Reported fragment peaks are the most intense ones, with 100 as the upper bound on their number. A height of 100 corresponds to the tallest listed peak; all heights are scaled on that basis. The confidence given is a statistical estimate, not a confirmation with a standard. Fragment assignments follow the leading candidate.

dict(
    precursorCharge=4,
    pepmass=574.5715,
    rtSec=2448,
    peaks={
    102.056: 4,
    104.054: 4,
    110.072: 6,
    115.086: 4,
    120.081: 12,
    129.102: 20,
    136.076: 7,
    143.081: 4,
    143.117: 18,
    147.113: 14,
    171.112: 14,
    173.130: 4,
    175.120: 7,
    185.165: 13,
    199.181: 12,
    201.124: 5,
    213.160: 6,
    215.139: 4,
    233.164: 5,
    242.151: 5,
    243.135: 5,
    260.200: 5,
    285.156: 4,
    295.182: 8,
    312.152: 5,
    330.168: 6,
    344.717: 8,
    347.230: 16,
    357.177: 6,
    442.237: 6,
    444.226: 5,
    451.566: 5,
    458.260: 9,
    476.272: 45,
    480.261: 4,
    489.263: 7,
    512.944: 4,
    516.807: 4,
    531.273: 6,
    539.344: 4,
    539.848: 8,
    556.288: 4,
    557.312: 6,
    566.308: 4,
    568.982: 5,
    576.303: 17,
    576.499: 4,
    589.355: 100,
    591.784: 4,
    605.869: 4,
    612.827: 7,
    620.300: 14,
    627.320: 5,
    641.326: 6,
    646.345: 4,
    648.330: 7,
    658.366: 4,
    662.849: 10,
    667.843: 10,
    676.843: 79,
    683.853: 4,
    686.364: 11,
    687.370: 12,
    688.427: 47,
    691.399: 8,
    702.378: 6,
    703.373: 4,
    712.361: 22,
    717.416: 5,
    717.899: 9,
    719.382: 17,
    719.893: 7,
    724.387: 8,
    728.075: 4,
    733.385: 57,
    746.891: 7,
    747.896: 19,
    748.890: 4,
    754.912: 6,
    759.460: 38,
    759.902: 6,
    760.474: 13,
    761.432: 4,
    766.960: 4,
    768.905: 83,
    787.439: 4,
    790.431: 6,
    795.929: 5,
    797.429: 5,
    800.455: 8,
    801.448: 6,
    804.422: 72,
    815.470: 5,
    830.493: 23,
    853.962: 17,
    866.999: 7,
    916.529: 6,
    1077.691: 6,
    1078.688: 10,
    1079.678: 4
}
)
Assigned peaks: y1 +K (147.11) | y2 +I (260.20) | y3 +S (347.23) | y4 +E (476.27) | y5 +L (589.36) | y5 2+ (295.18) | y6 +V (688.43) | y6 2+ (344.72) | y7 +A (759.46) | y8 +A (830.49) | y21 3+ (728.08) | b2 +LG (171.11) | b3 +A (242.15) | b4 +D (357.18) | b7 +TTK (687.37) | b8 +K (815.47) | b12 2+ (641.33) | b13 2+ +A (676.84) | b13 3+ (451.57) | b14 2+ +L (733.39) | b14 3+ (489.26) | b15 2+ +A (768.91) | b15 3+ (512.94) | b16 2+ +A (804.42) | b17 2+ +V (853.96) | y1-H2O (129.10) | y4-H2O (458.26) | b13-H2O 2+ (667.84) | b14-H2O 2+ (724.39) | b15-H2O 2+ (759.90) | a2 (143.12) | internal AA-CO (115.09) | internal AA (143.08) | internal SI-CO (173.13) | internal VL-CO (185.17) | internal SI (201.12) | internal VL (213.16) | internal LE-CO (215.14) | internal LE (243.14) | internal LES (330.17) | immonium E (102.06) | immonium H (110.07)
Candidate peptides: {"LGADTTKKHAEEALAAVLESIK": "99%"}
PTMs: none
Mass error: +3.8 ppm
Cleavages seen: 16 of 21
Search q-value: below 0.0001
From protein: Histone family protein DNA-binding protein (Amuc_1896, B2UNJ4)
Residues: 14-35
Taxon: Akkermansia muciniphila
Observed mass: 2294.257 Da
Residues whose order the peaks leave open: T5-K7, H9-E12

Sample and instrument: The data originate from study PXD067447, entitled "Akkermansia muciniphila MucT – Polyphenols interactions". The sample was prepared from Akkermansia muciniphila ATCC BAA-835. Conditions of this sample: strain: MucT (ATCC BAA-835); material: cells; medium: basal medium; treatment: vehicle control; time: 12 h. Digestion: trypsin. Recorded with HCD fragmentation (instrument: Orbitrap Exploris 480).